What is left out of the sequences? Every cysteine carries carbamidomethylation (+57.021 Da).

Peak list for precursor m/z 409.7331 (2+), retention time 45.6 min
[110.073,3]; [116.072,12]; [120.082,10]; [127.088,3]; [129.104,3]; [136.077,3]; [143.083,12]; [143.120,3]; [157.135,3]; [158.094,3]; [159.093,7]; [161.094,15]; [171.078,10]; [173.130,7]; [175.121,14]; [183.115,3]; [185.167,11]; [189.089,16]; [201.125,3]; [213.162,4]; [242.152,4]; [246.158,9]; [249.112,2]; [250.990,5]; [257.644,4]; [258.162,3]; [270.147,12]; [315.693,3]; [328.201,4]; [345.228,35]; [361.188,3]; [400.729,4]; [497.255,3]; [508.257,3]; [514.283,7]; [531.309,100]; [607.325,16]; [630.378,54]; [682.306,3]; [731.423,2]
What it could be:
* STVWGIR, 99%
Modifications: none; Formula: C37H59N11O10; Mass error: +8.6 ppm; Explained intensity: 72%; Bond coverage: 5 of 6; Source protein: Mitotic checkpoint serine/threonine-protein kinase BUB1 (BUB1, O43683); Protein positions: 579-585; Residues the ladder does not order: G5-I6
Explained peaks:
158.094  y1-NH3
159.093  W immonium
161.094  a2
171.078  b2-H2O
173.130  internal-TV-CO
175.121  y1
183.115  internal-TV-H2O
189.089  b2
201.125  internal-TV
257.644  y4-NH3²⁺
270.147  b3-H2O
315.693  y5²⁺
328.201  y3-NH3
345.228  y3
400.729  parent-H2O²⁺
514.283  y4-NH3
531.309  y4
630.378  y5
731.423  y6

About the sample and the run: Organism(s): Homo sapiens. Note that fragmentation was by HCD.